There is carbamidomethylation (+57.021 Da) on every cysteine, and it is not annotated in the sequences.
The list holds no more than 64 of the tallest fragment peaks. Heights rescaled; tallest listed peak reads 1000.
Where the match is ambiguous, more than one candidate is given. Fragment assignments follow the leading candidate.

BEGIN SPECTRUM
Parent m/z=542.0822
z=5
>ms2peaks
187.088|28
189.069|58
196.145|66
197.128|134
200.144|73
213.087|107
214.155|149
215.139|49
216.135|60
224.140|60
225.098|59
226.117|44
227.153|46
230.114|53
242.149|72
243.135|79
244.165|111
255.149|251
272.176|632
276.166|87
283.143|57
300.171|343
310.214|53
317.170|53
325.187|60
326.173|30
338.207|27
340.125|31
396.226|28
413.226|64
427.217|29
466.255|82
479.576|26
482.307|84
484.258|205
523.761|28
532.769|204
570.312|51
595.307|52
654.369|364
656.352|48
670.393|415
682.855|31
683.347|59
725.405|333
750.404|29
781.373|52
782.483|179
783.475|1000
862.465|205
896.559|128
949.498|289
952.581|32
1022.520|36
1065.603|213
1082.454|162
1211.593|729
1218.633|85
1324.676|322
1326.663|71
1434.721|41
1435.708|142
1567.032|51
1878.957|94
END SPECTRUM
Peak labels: 276.166 [y_2 +TR], 413.226 [y_3 +H], 484.258 [y_4 +A], 654.369 [y_6 +GI], 725.405 [y_7 +A], 862.465 [y_8 +H], 949.498 [y_9 +S], 317.170 [y_9³⁺], 532.769 [y_10²⁺ +D], 1211.593 [y_11 +F], 1324.676 [y_12 +I], 1878.957 [y_17], 242.149 [b_2 +QL], 466.255 [y_4-H2O], 523.761 [y_10-H2O²⁺], 1434.721 [y_13-H2O], 1435.708 [y_13-NH3], 224.140 [b_2-H2O], 338.207 [b_3-NH3], 595.307 [b_5-H2O], 1022.520 [b_9-H2O], 682.855 [b_12-H2O²⁺], 683.347 [b_12-NH3²⁺], 214.155 [a_2], 197.128 [int LT-H2O], 213.087 [int PD], 215.139 [int LT], 216.135 [int SK], 225.098 [int SH], 230.114 [int TQ], 243.135 [int IE], 326.173 [int PDL], 340.125 [int DSH], 427.217 [int PDLT]
First choice: QLIEESKPDLTQIFDSHAGIAHTR
Probability: 99%
Next best: none
PTMs: none
Elemental formula: C118H188N34O39
Error: -1.0 ppm
Share of listed intensity explained: 49%
Cleavages seen: 12 of 23
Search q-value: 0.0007
Protein: glutamine--fructose-6-phosphate transaminase (isomerizing) (BJF96_g2145, A0A2J8DGY3)
Residues: 64-87
Taxon: Verticillium dahliae
Observed mass: 2705.375 Da

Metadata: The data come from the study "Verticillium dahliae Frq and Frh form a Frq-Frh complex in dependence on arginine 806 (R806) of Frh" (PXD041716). The sample material stems from Verticillium dahliae JR2. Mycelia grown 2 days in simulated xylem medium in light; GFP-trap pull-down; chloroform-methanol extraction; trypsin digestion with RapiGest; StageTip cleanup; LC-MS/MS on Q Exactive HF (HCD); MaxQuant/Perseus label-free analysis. Experimental condition: strain: JR2; material: mycelium; medium: simulated xylem medium; time: 2 days; extract: GFP pull-down eluate. The digest was prepared with trypsin. Mass spectrometer: Q Exactive HF. Note that fragments of known charge are reported as if singly charged.